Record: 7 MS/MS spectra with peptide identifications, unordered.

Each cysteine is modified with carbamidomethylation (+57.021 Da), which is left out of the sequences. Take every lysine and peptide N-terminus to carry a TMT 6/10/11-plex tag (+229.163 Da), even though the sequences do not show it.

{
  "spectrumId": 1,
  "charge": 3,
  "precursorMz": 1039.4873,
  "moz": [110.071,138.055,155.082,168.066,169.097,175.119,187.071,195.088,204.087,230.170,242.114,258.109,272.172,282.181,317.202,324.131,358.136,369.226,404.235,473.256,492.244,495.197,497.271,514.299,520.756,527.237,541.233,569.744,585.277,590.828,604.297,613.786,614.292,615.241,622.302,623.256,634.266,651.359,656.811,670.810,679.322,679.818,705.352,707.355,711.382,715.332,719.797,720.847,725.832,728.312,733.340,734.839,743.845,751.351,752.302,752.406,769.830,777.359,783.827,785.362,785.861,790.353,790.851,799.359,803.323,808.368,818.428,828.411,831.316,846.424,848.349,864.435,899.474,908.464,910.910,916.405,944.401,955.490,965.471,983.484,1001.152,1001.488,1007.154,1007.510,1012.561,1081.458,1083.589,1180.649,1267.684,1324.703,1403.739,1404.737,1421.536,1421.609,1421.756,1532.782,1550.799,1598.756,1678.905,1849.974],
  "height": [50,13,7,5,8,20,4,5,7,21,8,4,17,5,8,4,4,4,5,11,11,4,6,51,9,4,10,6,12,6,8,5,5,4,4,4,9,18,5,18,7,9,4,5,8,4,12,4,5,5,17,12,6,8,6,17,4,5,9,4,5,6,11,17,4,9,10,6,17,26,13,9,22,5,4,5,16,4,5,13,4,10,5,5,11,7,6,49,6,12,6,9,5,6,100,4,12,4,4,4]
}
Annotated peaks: [(175.119, "y1 +R"), (514.299, "y4 +PLE"), (651.359, "y5 +H"), (752.406, "y6 +T"), (899.474, "y7 +F"), (1012.561, "y8 +L"), (1083.589, "y9 +A"), (1180.649, "y10 +P"), (590.828, "y10 2+"), (1267.684, "y11 +S"), (1324.703, "y12 +G"), (1421.756, "y13 +P"), (711.382, "y13 2+"), (1550.799, "y14 +E"), (317.202, "b1 +S"), (404.235, "b2 +S"), (831.316, "b5 +S(ph)ME"), (944.401, "b6 +L"), (1081.458, "b7 +H"), (541.233, "b7 2+"), (569.744, "b8 2+ +G"), (634.266, "b9 2+ +E"), (719.797, "b11 2+ +GN"), (783.827, "b12 2+ +Q"), (848.349, "b13 2+ +E"), (497.271, "y4-NH3"), (1403.739, "y13-H2O"), (1404.737, "y13-NH3"), (1532.782, "y14-H2O"), (473.256, "b3-H3PO4"), (604.297, "b4-H3PO4"), (733.340, "b5-H3PO4"), (846.424, "b6-H3PO4"), (983.484, "b7-H3PO4"), (492.244, "b7-H3PO4 2+"), (520.756, "b8-H3PO4 2+"), (585.277, "b9-H3PO4 2+"), (613.786, "b10-H3PO4 2+"), (670.810, "b11-H3PO4 2+"), (734.839, "b12-H3PO4 2+"), (799.359, "b13-H3PO4 2+"), (803.323, "a5"), (916.405, "a6"), (155.082, "PG internal"), (169.097, "PA internal"), (187.071, "GE internal"), (195.088, "HG internal"), (242.114, "PGS internal"), (258.109, "QE internal"), (282.181, "PAL internal"), (324.131, "HGE internal"), (358.136, "GEGN internal"), (110.071, "imm H"), (230.170, "tag ion"), (614.292, "b10-H3PO4 2+ isotope")]
Call: SSS(ph)MELHGEGNQEPGSPALFTHPLER, fairly high, 95%
Cleavages seen: 20 of 25

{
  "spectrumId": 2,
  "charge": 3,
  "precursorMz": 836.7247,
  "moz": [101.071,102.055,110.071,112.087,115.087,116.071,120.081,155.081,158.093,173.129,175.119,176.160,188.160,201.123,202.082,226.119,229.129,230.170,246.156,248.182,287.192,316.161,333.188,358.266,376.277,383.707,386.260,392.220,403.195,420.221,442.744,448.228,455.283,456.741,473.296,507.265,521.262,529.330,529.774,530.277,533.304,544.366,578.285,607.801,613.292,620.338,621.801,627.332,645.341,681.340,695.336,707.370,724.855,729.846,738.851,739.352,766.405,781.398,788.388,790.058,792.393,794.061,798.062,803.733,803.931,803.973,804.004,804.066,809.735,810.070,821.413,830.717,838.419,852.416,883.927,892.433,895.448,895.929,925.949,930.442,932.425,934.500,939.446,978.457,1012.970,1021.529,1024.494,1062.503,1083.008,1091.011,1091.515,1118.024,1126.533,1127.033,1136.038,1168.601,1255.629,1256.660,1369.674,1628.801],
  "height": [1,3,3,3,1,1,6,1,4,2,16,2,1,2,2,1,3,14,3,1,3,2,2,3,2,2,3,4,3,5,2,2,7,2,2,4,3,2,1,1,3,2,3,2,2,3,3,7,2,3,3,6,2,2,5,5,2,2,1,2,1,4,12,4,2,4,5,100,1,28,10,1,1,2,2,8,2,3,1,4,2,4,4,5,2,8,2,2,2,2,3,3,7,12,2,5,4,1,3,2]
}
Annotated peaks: [(175.119, "y1 +R"), (246.156, "y2 +A"), (333.188, "y3 +S"), (420.221, "y4 +S"), (533.304, "y5 +I"), (620.338, "y6 +S"), (707.370, "y7 +S"), (821.413, "y8 +N"), (934.500, "y9 +L"), (1021.529, "y10 +S"), (1168.601, "y11 +F"), (1255.629, "y12 +S"), (1369.674, "y13 +N"), (892.433, "y16 2+ +REE"), (978.457, "y18 2+ +GD"), (287.192, "b1 +G"), (386.260, "b2 +V"), (158.093, "y1-NH3"), (229.129, "y2-NH3"), (316.161, "y3-NH3"), (403.195, "y4-NH3"), (883.927, "y16-NH3 2+"), (1012.970, "y19-H3PO4 2+"), (1062.503, "y20-H3PO4 2+"), (455.283, "b3-H3PO4"), (627.332, "b5-H3PO4"), (392.220, "b6-H3PO4 2+"), (456.741, "b7-H3PO4 2+"), (521.262, "b8-H3PO4 2+"), (578.285, "b9-H3PO4 2+"), (621.801, "b10-H3PO4 2+"), (695.336, "b11-H3PO4 2+"), (738.851, "b12-H3PO4 2+"), (852.416, "b14-H3PO4 2+"), (895.929, "b15-H3PO4 2+"), (939.446, "b16-H3PO4 2+"), (358.266, "a2"), (804.066, "p-H3PO4 3+"), (830.717, "p-H2O 3+"), (173.129, "SL-CO internal"), (201.123, "SL internal"), (202.082, "NS internal"), (102.055, "imm E"), (112.087, "imm R-NH3"), (120.081, "imm F"), (230.170, "tag ion"), (739.352, "b12-H3PO4 2+ isotope")]
Call: GVS(ph)GDREENSFSLNSSISSAR, high, 99%
Cleavages seen: 17 of 20
Protein's organism: Rattus norvegicus

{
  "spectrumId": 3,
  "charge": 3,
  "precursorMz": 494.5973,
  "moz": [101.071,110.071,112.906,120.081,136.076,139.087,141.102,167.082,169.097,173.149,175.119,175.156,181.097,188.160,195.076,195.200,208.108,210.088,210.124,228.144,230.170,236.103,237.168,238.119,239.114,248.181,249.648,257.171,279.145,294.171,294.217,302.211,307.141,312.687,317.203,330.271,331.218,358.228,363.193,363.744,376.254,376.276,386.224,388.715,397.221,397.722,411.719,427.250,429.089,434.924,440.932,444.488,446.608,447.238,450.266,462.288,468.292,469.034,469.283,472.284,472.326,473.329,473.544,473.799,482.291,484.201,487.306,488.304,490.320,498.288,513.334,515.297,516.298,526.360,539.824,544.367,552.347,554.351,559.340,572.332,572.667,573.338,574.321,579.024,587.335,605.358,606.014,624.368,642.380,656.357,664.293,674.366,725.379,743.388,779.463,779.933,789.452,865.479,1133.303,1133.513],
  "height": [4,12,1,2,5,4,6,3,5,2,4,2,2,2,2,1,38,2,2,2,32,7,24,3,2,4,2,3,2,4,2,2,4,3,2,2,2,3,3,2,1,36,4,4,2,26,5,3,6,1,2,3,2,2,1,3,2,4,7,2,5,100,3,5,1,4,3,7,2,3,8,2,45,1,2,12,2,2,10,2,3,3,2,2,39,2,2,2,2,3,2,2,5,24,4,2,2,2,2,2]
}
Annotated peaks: [(376.276, "y1 +K"), (473.329, "y2 +P"), (237.168, "y2 2+"), (544.367, "y3 +A"), (358.228, "b2 +GA"), (516.298, "b4 +SA"), (587.335, "b5 +A"), (674.366, "b6 +S"), (427.250, "b3-H2O"), (498.288, "b4-H2O"), (656.357, "b6-H2O"), (743.388, "b7-H3PO4"), (488.304, "a4"), (559.340, "a5"), (141.102, "PA-CO internal"), (169.097, "PA internal"), (230.170, "tag ion")]
Call: GASAASS(ph)PAPK, high, 98%
Cleavages seen: 7 of 10
Protein's organism: Rattus norvegicus

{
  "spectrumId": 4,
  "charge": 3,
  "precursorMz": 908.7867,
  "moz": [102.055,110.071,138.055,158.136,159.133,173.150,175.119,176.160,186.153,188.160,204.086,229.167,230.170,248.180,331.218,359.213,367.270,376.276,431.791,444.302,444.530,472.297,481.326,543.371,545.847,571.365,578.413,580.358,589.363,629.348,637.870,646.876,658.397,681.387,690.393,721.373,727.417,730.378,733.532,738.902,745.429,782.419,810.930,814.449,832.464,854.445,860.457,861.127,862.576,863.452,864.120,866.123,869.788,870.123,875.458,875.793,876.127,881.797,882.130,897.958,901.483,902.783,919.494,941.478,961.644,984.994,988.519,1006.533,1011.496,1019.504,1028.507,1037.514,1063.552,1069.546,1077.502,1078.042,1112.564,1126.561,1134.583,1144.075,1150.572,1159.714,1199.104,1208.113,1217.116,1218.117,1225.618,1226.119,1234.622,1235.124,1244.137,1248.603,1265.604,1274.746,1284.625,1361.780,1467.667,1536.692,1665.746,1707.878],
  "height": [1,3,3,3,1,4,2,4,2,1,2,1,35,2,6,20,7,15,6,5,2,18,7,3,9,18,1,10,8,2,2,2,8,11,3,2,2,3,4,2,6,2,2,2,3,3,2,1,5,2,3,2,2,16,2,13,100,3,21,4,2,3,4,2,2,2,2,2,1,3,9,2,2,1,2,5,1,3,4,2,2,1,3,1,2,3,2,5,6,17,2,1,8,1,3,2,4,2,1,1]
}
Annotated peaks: [(376.276, "y1 +K"), (733.532, "y2 +K"), (367.270, "y2 2+"), (862.576, "y3 +E"), (431.791, "y3 2+"), (961.644, "y4 +V"), (481.326, "y4 2+"), (545.847, "y5 2+ +E"), (629.348, "y6 2+ +S(ph)"), (730.378, "y8 2+ +SD"), (1077.502, "y16 2+"), (359.213, "b1 +E"), (472.297, "b2 +L"), (571.365, "b3 +V"), (658.397, "b4 +S"), (745.429, "b5 +S"), (832.464, "b6 +S"), (919.494, "b7 +S"), (1006.533, "b8 +S"), (1063.552, "b9 +G"), (1150.572, "b10 +S"), (1265.604, "b11 +D"), (1467.667, "b13 +SD"), (1159.714, "y6-H3PO4"), (580.358, "y6-H3PO4 2+"), (1274.746, "y7-H3PO4"), (637.870, "y7-H3PO4 2+"), (1361.780, "y8-H3PO4"), (681.387, "y8-H3PO4 2+"), (721.373, "y8-H2O 2+"), (738.902, "y9-H3PO4 2+"), (782.419, "y10-H3PO4 2+"), (810.930, "y11-H3PO4 2+"), (1707.878, "y12-H3PO4"), (854.445, "y12-H3PO4 2+"), (897.958, "y13-H3PO4 2+"), (941.478, "y14-H3PO4 2+"), (984.994, "y15-H3PO4 2+"), (1028.507, "y16-H3PO4 2+"), (1078.042, "y17-H3PO4 2+"), (1134.583, "y18-H3PO4 2+"), (727.417, "b5-H2O"), (814.449, "b6-H2O"), (901.483, "b7-H2O"), (988.519, "b8-H2O"), (1536.692, "b14-H3PO4"), (331.218, "a1"), (444.302, "a2"), (543.371, "a3"), (876.127, "p-H3PO4 3+"), (902.783, "p-H2O 3+"), (102.055, "imm E"), (230.170, "tag ion")]
Call: ELVSSSSSGSDSDS(ph)EVEKK, high, 98%
Cleavages seen: 17 of 18
Protein's organism: Rattus norvegicus

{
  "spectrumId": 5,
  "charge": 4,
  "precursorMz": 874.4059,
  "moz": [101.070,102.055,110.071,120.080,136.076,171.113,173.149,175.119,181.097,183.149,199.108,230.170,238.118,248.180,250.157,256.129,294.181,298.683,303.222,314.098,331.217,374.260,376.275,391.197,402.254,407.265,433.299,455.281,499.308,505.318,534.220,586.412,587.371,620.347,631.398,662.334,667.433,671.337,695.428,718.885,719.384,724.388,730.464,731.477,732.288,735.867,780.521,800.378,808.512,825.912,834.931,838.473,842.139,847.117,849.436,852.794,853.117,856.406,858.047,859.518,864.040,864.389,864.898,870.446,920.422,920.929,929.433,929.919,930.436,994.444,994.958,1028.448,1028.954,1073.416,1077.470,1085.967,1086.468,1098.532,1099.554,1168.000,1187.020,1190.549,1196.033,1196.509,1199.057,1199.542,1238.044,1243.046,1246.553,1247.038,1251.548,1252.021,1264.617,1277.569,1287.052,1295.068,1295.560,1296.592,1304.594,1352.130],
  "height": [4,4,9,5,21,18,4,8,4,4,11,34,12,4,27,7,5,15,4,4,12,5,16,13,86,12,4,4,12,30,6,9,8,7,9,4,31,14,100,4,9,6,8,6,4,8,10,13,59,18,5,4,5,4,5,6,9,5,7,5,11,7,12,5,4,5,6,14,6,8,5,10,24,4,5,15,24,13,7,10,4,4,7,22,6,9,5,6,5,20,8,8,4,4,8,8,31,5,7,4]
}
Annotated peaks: [(376.275, "y1 +K"), (505.318, "y2 +E"), (620.347, "y3 +D"), (870.446, "y5 +SY"), (1098.532, "y7 +PM"), (671.337, "y9 2+ +SR"), (800.378, "y11 2+ +EE"), (864.898, "y12 2+ +E"), (331.217, "b1 +T"), (402.254, "b2 +A"), (499.308, "b3 +P"), (695.428, "b5 +PV"), (808.512, "b6 +L"), (662.334, "y9-H2O 2+"), (920.422, "y13-H2O 2+"), (1028.448, "y15-H3PO4 2+"), (1085.967, "y16-H3PO4 2+"), (1295.068, "y20-H3PO4 2+"), (303.222, "a1"), (374.260, "a2"), (667.433, "a5"), (780.521, "a6"), (171.113, "PT-CO internal"), (181.097, "PT-H2O internal"), (199.108, "PT internal"), (238.118, "PTG-H2O internal"), (256.129, "PTG internal"), (294.181, "PPV internal"), (407.265, "PPVL internal"), (534.220, "PTGYD internal"), (102.055, "imm E"), (136.076, "imm Y"), (230.170, "tag ion"), (920.929, "y13-H2O 2+ isotope"), (1086.468, "y16-H3PO4 2+ isotope")]
Call: TAPPVLPTGYDS(ph)EEEEESRPMSYDEK, fairly high, 90%
Cleavages seen: 13 of 25
Protein's organism: Rattus norvegicus

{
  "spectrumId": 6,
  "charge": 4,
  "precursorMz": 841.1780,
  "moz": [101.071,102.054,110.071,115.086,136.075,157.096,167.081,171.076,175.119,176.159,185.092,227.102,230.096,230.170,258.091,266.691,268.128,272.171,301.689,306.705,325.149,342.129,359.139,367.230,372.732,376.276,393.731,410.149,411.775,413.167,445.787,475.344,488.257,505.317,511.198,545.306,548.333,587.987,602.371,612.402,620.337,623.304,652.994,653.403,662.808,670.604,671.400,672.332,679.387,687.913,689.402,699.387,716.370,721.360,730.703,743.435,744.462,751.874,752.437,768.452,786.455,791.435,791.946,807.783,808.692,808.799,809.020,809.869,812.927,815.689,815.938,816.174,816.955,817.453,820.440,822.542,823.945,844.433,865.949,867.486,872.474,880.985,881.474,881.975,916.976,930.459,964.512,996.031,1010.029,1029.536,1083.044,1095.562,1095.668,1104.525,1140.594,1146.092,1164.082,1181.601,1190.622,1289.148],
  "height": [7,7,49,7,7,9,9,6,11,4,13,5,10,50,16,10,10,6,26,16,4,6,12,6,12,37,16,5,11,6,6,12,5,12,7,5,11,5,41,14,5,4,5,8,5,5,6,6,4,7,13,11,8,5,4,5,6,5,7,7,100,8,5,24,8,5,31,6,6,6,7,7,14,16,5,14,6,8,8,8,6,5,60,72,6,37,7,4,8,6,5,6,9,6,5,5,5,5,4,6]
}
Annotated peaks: [(376.276, "y1 +K"), (505.317, "y2 +E"), (602.371, "y3 +P"), (301.689, "y3 2+"), (689.402, "y4 +S"), (786.455, "y5 +P"), (393.731, "y5 2+"), (367.230, "b1 +H"), (1095.668, "b5"), (548.333, "b5 2+"), (653.403, "b7 2+ +PL"), (865.949, "b10 2+ +S(ph)EE"), (930.459, "b11 2+ +E"), (652.994, "b12 3+ +P"), (671.400, "y4-H2O"), (768.452, "y5-H2O"), (687.913, "b8-H3PO4 2+"), (752.437, "b9-H3PO4 2+"), (816.955, "b10-H3PO4 2+"), (881.474, "b11-H3PO4 2+"), (1010.029, "b13-H3PO4 2+"), (157.096, "PS-CO internal"), (167.081, "PS-H2O internal"), (185.092, "PS internal"), (227.102, "EP internal"), (230.096, "PC-CO internal"), (258.091, "PC internal"), (359.139, "PCT internal"), (102.054, "imm E"), (110.071, "imm H"), (230.170, "tag ion"), (817.453, "b10-H3PO4 2+ isotope"), (881.975, "b11-H3PO4 2+ isotope")]
Call: HIKEEPLS(ph)EEEPCTSTAVPSPEK, high, 99%
Cleavages seen: 11 of 22
Protein's organism: Rattus norvegicus

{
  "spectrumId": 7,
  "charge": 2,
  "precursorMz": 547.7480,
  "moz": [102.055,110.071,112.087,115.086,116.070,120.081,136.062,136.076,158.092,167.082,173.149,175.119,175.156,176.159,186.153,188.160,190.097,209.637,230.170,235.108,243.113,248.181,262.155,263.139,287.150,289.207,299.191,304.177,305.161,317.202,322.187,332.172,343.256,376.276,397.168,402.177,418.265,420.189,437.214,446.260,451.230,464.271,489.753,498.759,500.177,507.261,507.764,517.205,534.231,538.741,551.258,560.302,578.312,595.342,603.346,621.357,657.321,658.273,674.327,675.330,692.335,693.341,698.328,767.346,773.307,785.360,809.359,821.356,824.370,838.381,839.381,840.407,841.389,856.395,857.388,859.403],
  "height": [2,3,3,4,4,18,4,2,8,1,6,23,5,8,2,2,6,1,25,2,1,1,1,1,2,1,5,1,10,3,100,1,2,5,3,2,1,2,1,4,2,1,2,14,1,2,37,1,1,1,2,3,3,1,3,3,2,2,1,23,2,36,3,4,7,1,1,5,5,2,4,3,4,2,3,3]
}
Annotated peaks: [(175.119, "y1 +R"), (322.187, "y2 +F"), (437.214, "y3 +D"), (658.273, "b4"), (773.307, "b5 +D"), (158.092, "y1-NH3"), (304.177, "y2-H2O"), (305.161, "y2-NH3"), (420.189, "y3-NH3"), (498.759, "p-H3PO4 2+"), (538.741, "p-H2O 2+"), (112.087, "imm R-NH3"), (120.081, "imm F"), (136.076, "imm Y"), (230.170, "tag ion")]
Call: AGGY(ph)DFR, fairly high, 95%
Cleavages seen: 3 of 6
Protein's organism: Rattus norvegicus

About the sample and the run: Sample: Rattus norvegicus. RIPA lysis, TCEP reduction, iodoacetamide alkylation, methanol/chloroform precipitation, trypsin/LysC digestion, TMT10plex labelling and pooling, TiO2 phosphopeptide enrichment; nano RP-LC MS/MS on an LTQ Orbitrap Elite with C18 PepMap columns. The protein sample was treated with trypsin for digestion. The instrument was LTQ Orbitrap Elite.